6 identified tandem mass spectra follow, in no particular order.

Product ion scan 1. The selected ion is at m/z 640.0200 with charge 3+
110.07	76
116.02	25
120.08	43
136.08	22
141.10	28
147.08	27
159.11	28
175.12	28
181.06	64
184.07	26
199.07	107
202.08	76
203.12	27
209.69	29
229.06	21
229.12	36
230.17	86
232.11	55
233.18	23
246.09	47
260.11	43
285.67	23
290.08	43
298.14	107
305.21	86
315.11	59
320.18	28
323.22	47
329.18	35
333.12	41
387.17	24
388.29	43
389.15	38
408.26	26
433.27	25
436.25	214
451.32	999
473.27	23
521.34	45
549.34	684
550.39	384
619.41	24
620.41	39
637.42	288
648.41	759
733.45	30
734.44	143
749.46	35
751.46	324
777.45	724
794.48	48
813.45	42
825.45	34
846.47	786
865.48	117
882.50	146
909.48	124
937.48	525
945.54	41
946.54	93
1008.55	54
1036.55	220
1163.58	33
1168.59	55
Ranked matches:
* [TMTpro]-MIVEC[Carbamidomethyl]VMNSVK[TMTpro] (confidence 0.99)
Backbone bonds with an ion: 10 of 10
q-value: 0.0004
Peaks accounted for:
184.07,int. NS-18
202.08,int. NS
229.12,int. VE
232.11,int. C[Carbamidomethyl]V-28
246.09,int. MN
260.11,int. C[Carbamidomethyl]V
290.08,int. EC[Carbamidomethyl]
305.21,cleaved tag
315.11,int. MNS-18
333.12,int. MNS
389.15,int. VEC[Carbamidomethyl]
408.26,a1
436.25,b1
451.32,y1
521.34,a2
549.34,b2
550.39,y2
619.41,y3-18
620.41,a3
637.42,y3
648.41,b3
733.45,y4-18
734.44,y4-17
749.46,a4
751.46,y4
777.45,b4
865.48,y5-17
882.50,y5
909.48,a5
937.48,b5
1008.55,a6
1036.55,b6

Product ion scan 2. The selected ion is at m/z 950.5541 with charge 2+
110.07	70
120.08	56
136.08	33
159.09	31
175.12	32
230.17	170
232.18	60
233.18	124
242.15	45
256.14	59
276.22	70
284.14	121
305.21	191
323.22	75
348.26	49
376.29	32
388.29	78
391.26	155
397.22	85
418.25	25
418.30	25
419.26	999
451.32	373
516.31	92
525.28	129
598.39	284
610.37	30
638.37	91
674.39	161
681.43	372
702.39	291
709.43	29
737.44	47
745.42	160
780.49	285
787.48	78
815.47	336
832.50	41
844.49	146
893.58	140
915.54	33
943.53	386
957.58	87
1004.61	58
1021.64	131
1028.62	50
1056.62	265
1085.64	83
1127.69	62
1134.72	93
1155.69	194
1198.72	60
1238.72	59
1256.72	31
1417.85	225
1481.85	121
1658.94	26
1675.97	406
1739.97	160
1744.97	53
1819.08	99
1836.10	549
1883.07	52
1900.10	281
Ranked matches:
* [TMTpro]-NPWLQIVM[Oxidation]FK[TMTpro] (confidence 0.99)
Backbone bonds with an ion: 9 of 9
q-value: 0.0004
Peaks accounted for:
120.08,imm. F
159.09,imm. W
242.15,int. LQ
256.14,int. PW-28
284.14,int. PW
305.21,cleaved tag
391.26,a1
397.22,int. PWL
419.26,b1
451.32,y1
516.31,b2
525.28,int. PWLQ
598.39,y2
638.37,int. PWLQI
674.39,a3
681.43,y3-64
702.39,b3
737.44,int. PWLQIV
745.42,y3
780.49,y4-64
787.48,a4
815.47,b4
844.49,y4
893.58,y5-64
915.54,a5
943.53,b5
957.58,y5
1021.64,y6-64
1028.62,a6
1056.62,b6
1085.64,y6
1127.69,a7
1134.72,y7-64
1155.69,b7
1198.72,y7
1238.72,b8-64
1417.85,y9-64
1481.85,y9
1900.10,precursor

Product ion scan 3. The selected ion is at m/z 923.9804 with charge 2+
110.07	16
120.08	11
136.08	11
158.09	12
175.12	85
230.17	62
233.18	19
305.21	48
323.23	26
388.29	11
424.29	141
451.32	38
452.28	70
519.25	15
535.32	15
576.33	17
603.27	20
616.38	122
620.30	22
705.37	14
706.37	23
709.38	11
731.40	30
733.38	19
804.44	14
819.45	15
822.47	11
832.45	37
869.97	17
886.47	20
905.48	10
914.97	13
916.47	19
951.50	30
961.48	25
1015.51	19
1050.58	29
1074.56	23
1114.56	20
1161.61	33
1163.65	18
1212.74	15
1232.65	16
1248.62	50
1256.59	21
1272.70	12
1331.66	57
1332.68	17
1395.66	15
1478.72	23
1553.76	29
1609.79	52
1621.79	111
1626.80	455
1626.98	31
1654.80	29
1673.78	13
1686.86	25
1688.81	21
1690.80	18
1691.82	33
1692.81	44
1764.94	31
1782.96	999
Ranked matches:
* [TMTpro]-FM[Oxidation]SSIEVITSQER (confidence 0.99)
Backbone bonds with an ion: 8 of 12
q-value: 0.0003
Peaks accounted for:
120.08,imm. F
158.09,y1-17
175.12,y1
305.21,cleaved tag
424.29,a1
452.28,b1
519.25,y4
535.32,b2-64
603.27,y5-17
620.30,y5
709.38,b4-64
733.38,y6
822.47,b5-64
832.45,y7
886.47,b5
914.97,precursor-18^2+
961.48,y8
1015.51,b6
1050.58,b7-64
1161.61,y10

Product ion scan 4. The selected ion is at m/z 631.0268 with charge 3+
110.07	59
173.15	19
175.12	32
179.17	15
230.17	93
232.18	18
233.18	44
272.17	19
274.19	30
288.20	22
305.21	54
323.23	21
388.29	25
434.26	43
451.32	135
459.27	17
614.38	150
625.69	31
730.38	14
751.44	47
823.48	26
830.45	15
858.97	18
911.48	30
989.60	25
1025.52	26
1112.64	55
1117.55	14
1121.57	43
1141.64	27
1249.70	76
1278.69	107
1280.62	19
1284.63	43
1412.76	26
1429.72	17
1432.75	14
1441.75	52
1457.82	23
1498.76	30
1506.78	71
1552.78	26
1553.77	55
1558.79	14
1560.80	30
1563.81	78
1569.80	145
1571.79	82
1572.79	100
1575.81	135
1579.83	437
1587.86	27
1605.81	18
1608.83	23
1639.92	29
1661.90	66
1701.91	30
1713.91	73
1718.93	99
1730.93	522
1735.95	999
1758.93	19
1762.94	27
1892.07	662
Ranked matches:
* [TMTpro]-EK[TMTpro]NC[Carbamidomethyl]HYK[TMTpro] (confidence 0.90)
Backbone bonds with an ion: 6 of 6
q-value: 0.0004
Peaks accounted for:
110.07,imm. H
305.21,cleaved tag
434.26,b1
451.32,y1
614.38,y2
751.44,y3
911.48,y4
1025.52,y5
1457.82,y6

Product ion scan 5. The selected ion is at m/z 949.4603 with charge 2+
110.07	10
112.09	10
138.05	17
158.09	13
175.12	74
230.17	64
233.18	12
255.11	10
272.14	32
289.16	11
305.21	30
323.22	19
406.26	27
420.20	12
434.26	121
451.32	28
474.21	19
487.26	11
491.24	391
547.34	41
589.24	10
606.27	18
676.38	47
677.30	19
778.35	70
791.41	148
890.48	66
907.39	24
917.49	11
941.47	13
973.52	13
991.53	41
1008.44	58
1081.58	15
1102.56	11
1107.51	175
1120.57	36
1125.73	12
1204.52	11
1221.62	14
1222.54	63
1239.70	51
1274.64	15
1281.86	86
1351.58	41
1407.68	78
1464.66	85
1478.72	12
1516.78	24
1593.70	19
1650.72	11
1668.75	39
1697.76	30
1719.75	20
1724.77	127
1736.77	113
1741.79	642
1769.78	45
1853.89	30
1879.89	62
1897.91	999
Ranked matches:
* [TMTpro]-ELEDVTETADAMNR (confidence 0.99)
Backbone bonds with an ion: 13 of 13
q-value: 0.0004
Peaks accounted for:
112.09,imm. R-17
158.09,y1-17
175.12,y1
272.14,y2-17
289.16,y2
305.21,cleaved tag
406.26,a1
420.20,y3
434.26,b1
474.21,y4-17
491.24,y4
547.34,b2
589.24,y5-17
606.27,y5
676.38,b3
677.30,y6
778.35,y7
791.41,b4
890.48,b5
907.39,y8
973.52,b6-18
991.53,b6
1008.44,y9
1102.56,b7-18
1107.51,y10
1120.57,b7
1204.52,y11-18
1221.62,b8
1222.54,y11
1274.64,b9-18
1351.58,y12
1407.68,b10
1464.66,y13
1478.72,b11
1897.91,precursor

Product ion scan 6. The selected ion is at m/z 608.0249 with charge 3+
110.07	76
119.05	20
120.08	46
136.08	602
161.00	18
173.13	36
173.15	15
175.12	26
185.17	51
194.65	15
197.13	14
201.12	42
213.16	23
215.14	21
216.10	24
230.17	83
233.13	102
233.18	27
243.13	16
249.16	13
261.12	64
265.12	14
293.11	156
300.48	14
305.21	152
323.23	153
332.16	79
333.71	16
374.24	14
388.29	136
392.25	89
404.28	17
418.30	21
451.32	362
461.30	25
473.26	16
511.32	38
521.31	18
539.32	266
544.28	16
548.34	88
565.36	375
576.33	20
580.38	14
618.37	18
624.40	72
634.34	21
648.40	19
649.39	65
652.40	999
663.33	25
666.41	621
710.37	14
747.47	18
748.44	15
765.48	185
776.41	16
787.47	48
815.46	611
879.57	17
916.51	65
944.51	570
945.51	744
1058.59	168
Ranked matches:
* [TMTpro]-SFLYEIVTNK[TMTpro] (confidence 0.99)
Backbone bonds with an ion: 9 of 9
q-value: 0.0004
Peaks accounted for:
120.08,imm. F
136.08,imm. Y
173.13,int. VT-28
185.17,int. IV-28
201.12,int. VT
213.16,int. IV
215.14,int. EI-28
216.10,int. TN
243.13,int. EI
265.12,int. YE-28
293.11,int. YE
305.21,cleaved tag
333.71,y3^2+
374.24,y4-18^2+
392.25,b1
451.32,y1
511.32,a2
521.31,b2-18
539.32,b2
548.34,y2-17
565.36,y2
624.40,a3
648.40,y3-18
649.39,y3-17
652.40,b3
666.41,y3
747.47,y4-18
765.48,y4
787.47,a4
815.46,b4
916.51,a5
944.51,b5

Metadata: The material is from Python bivittatus. Peptides were produced with trypsin as the protease. Measured on Q Exactive HF-X. Fragments with a clear isotope pattern were recalculated as singly charged ions.